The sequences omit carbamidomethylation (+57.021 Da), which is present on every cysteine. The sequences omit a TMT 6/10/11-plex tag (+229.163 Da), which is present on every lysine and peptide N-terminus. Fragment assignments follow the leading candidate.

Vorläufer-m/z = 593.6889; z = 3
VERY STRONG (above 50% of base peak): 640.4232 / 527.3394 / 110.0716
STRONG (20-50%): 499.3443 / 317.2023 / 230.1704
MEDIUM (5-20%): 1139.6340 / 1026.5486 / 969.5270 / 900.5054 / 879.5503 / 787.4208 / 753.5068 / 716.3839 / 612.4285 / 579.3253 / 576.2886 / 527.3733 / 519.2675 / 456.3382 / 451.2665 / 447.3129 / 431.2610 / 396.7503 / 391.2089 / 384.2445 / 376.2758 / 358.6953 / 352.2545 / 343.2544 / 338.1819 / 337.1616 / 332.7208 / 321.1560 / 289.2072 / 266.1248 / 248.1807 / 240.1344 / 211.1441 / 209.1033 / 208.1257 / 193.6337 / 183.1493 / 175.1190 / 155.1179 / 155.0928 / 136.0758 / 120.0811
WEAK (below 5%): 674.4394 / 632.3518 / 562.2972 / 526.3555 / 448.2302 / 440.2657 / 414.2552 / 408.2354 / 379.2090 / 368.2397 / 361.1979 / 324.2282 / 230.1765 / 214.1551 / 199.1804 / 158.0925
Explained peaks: 175.1190 y1, 338.1819 y2, 451.2665 y3, 579.3253 y4, 716.3839 y5, 358.6953 y5^2+, 787.4208 y6, 900.5054 y7, 969.5270 y8, 1026.5486 y9, 1139.6340 y10, 317.2023 b1, 414.2552 b2, 527.3394 b3, 640.4232 b4, 753.5068 b5, 879.5503 b7, 158.0925 y1-NH3, 321.1560 y2-NH3, 562.2972 y4-NH3, 289.2072 a1, 499.3443 a3, 612.4285 a4, 183.1493 internal PI-CO, 209.1033 internal AH, 211.1441 internal PI, 240.1344 internal LGS(-18.01), 266.1248 internal HQ, 324.2282 internal PIL, 337.1616 internal AHQ, 379.2090 internal HQI, 391.2089 internal S(-18.01)LAH, 110.0716 immonium H, 136.0758 immonium Y, 230.1704 tag ion
Shortlist: {"SPILLGS(-18.01)LAHQIYR": "90%"}
Modified residues: dehydration on S7
Calculated monoisotopic mass: 1778.0406 Da
Error: +2.4 ppm
Share of listed intensity explained: 75%
Bond coverage: 13 of 13
Taxon: Homo sapiens
Neutral mass: 1778.045 Da

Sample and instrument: The sample is from Homo sapiens. Digestion protease: trypsin. The spectra come from Q Exactive HF, and fragmentation was by HCD.